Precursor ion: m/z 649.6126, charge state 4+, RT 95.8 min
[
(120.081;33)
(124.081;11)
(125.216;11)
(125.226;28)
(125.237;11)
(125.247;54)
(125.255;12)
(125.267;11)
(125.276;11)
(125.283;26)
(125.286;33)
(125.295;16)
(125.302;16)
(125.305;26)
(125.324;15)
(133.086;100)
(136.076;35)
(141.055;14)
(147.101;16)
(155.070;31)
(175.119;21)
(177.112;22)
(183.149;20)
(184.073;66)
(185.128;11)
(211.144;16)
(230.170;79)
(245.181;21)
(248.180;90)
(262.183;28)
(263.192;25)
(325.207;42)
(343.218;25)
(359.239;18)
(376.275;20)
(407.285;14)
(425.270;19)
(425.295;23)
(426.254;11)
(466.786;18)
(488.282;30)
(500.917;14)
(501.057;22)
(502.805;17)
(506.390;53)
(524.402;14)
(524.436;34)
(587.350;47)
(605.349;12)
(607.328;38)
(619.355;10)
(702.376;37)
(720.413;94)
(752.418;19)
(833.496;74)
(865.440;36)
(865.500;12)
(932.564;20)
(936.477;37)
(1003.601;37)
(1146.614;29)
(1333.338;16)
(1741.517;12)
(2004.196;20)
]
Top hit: [TMT6plex]-FETLIVALMTTPLAYDVEALR [0.99]
Formula: C117[13C]4H196N25[15N]O34S
Precursor mass error: -0.8 ppm
Matched intensity: 36%
Cleavages seen: 13 of 20
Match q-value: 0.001
Protein match: Annexin (anxa5b, A0A8C5D2B7)
Explained peaks: 720.413 is b4 | 230.170 is whole tag | 833.496 is b5 | 587.350 is y5 | 607.328 is b3 | 702.376 is y6 | 936.477 is y8 | 1003.601 is b7 | 865.440 is y7 | 136.076 is immonium Y | 120.081 is immonium F | 488.282 is y4 | 1146.614 is y10 | 175.119 is y1 | 932.564 is b6 | 359.239 is y3

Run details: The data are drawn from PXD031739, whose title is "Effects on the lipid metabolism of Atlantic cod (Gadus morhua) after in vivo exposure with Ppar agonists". Organism: Gadus morhua. The sample: material: liver. The digest was prepared with trypsin. The instrument in this experiment was Q Exactive; ions were fragmented by HCD.